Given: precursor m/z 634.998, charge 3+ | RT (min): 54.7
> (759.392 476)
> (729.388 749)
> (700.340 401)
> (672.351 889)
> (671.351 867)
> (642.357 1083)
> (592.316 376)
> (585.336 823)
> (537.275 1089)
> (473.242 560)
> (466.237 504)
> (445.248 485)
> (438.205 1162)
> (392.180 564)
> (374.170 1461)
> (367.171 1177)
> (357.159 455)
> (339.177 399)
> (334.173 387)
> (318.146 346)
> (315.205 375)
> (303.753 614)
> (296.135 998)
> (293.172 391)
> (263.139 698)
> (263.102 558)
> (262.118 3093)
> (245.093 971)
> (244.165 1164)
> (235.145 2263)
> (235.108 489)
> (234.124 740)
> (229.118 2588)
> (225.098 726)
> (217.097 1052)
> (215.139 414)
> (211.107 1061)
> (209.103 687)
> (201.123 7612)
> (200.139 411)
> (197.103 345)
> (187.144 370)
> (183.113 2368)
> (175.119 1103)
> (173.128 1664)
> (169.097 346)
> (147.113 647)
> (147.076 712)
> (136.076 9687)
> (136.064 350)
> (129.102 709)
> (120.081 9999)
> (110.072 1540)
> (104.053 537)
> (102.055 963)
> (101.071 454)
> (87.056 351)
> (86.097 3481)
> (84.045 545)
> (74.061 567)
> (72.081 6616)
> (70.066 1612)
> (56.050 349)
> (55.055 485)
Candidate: EVYVAASHAVFSGPALER, 90%
PTMs: none
Calculated monoisotopic mass: 1901.9636 Da
Explained intensity: 72%
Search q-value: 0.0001
Protein: Ribose-phosphate pyrophosphokinase (prsA, A0A3F3HGJ3)
Location: 248-265
Taxon: Fructobacillus tropaeoli
Observed mass: 1901.972 Da
Order not shown by the fragments: E1-V2, V4-A5, A6-S7, H8-F11, P14-E17
Assignments:
ion	m/z
y1	175.12
y5	585.34
y5(2+)	293.17
y6	642.36
y7	729.39
y11(2+)	592.32
y13(2+)	671.35
b2	229.12
b3	392.18
b2-18	211.11
b3-18	374.17
b4-18	473.24
a1	102.06
a2	201.12
int PA	169.10
int SH-28	197.10
int HA	209.10
int FS-18	217.10
int SH	225.10
int FS	235.11
int VY-28	235.15
int VY	263.14
int ASH	296.14
int YVA	334.17
int AASH	367.17
Imm-P	70.07
Imm-V	72.08
Imm-E-18	84.05
Imm-L/I	86.10
Imm-H	110.07
Imm-F	120.08
Imm-Y	136.08

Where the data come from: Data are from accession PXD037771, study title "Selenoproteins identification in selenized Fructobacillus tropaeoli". Sample: Fructobacillus tropaeoli. Sample details: strain: CRL 2034; material: cell-free extract; medium: MRSf; time: 24 h growth; extract: size-exclusion chromatography selenium peak fraction, trypsin digest. Protein cleavage by trypsin. The mass spectrometer used was Q Exactive HF, with HCD as the fragmentation method.